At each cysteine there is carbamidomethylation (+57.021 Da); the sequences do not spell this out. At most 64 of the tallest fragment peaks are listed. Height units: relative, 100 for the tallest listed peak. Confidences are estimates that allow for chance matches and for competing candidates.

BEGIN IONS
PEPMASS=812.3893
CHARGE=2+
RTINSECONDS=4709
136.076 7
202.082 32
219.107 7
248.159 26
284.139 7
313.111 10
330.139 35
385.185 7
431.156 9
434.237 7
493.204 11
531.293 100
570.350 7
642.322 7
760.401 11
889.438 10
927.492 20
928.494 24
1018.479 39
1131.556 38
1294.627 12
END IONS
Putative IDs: {"SNQYLEETQPWTK": "99%"}
Modified residues: none
Formula: C72H106N18O25
Calculated monoisotopic mass: 1622.7577 Da
Precursor mass error: +3.9 ppm
Share of listed intensity explained: 84%
Cleavages seen: 9 of 12
Species: Chlamydomonas reinhardtii
Neutral mass: 1622.764 Da
Residues whose order the peaks leave open: S1-N2, T8-Q9, T12-K13
Explained peaks: 136.076 immonium Y; 202.082 b2; 248.159 y2; 284.139 internal-PW; 313.111 b3-17; 330.139 b3; 385.185 internal-PWT; 434.237 y3; 493.204 b4; 531.293 y4; 642.322 y5-17; 760.401 y6; 889.438 y7; 1018.479 y8; 1131.556 y9; 1294.627 y10

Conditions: The biological material was derived from Chlamydomonas reinhardtii. Recorded for this sample: material: soluble secretome of mating gametes; extract: SDS-PAGE gel slice, tryptic digest. For digestion, trypsin was used. Spectra were acquired on Orbitrap Fusion.